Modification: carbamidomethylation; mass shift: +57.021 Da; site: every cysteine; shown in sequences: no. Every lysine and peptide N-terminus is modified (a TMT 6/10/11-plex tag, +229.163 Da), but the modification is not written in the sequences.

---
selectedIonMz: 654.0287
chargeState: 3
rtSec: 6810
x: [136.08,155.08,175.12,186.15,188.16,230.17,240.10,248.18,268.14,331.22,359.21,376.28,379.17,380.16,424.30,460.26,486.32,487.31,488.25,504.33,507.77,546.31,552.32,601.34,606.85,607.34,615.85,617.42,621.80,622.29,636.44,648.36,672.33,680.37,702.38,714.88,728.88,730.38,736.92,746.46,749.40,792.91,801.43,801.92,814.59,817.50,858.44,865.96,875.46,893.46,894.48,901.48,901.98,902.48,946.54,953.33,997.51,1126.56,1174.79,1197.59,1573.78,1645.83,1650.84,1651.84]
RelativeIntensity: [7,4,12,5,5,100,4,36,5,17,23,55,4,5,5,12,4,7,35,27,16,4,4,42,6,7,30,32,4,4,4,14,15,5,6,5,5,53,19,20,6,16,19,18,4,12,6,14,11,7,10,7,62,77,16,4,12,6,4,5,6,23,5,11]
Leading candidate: EELEQREAELQK (99%)
PTMs: only the fixed ones | Molecular formula: C78[13C]8H144N20[15N]2O29 | Error: -1.8 ppm | Intensity explained: 62% | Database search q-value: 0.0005
Peaks accounted for:
230.17  intact tag
331.22  a1
359.21  b1
376.28  y1
460.26  a2
486.32  y2-H2O
487.31  y2-NH3
488.25  b2
504.33  y2
507.77  b6++
601.34  b3
606.85  y8-H2O++
607.34  y8-NH3++
615.85  y8++
617.42  y3
648.36  prec-NH3+++
672.33  b9++
680.37  y9++
702.38  a4
728.88  b10++
730.38  b4
736.92  y10++
746.46  y4
792.91  b11++
801.43  y11++
817.50  y5
858.44  b5
946.54  y6
997.51  b6-NH3
1126.56  b7-NH3
1197.59  b8-NH3

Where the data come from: organism=Homo sapiens. Recorded for this sample: material: lung tissue; clinical group: never-smoker lung adenocarcinoma without EGFR or ALK alteration; extract: tryptic peptides, high-pH reversed-phase fraction, global proteome; fraction: 7. The digest was prepared with trypsin. Fragment spectra were generated by HCD and measured on Q Exactive.